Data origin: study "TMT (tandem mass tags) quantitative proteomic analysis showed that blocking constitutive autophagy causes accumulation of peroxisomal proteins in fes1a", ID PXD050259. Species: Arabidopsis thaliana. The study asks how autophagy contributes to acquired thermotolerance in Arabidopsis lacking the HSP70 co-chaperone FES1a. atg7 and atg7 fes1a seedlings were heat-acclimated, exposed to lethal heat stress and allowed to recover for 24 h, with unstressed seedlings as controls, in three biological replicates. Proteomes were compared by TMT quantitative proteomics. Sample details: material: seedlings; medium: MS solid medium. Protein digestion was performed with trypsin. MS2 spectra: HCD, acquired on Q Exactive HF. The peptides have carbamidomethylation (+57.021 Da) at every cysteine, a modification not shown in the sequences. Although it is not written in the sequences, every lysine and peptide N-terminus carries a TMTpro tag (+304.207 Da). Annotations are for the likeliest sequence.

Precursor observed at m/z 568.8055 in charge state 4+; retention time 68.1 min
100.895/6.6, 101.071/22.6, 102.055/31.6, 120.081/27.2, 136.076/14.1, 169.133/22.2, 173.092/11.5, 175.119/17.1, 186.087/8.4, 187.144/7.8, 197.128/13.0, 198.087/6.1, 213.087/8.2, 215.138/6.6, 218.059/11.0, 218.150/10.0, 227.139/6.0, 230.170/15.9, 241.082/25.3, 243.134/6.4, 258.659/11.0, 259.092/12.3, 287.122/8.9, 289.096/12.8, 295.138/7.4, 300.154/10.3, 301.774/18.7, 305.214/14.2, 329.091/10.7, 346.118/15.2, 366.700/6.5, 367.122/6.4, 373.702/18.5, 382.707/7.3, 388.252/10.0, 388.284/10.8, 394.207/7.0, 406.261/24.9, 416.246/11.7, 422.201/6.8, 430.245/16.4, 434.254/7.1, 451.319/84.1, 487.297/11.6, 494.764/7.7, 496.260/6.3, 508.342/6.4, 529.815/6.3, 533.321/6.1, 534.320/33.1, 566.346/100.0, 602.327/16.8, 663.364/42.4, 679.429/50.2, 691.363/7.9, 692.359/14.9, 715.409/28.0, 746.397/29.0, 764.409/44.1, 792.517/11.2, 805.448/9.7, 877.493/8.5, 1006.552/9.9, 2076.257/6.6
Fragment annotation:
- 451.319: y_1 +K
- 566.346: y_2 +D
- 679.429: y_3 +I
- 792.517: y_4 +L
- 406.261: b_1 +T
- 534.320: b_2 +Q
- 663.364: b_3 +E
- 764.409: b_4 +T
- 877.493: b_5 +L
- 746.397: b_4-H2O
- 187.144: internal TL-CO
- 197.128: internal TL-H2O
- 215.138: internal TL
- 218.059: internal GC
- 241.082: internal EE-H2O
- 243.134: internal LE
- 259.092: internal EE
- 289.096: internal CQ
- 346.118: internal GCQ
- 101.071: imm. Q
- 102.055: imm. E
- 305.214: intact tag
First choice: TQETLEEGCQLIDK
Posterior probability: 0.99
Molecular formula: C84[13C]14H164N20[15N]4O34S
Matched intensity: 56%
Backbone bonds with an ion: 9 of 13
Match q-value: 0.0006
Species: Arabidopsis thaliana
Precursor neutral mass: 2271.193 Da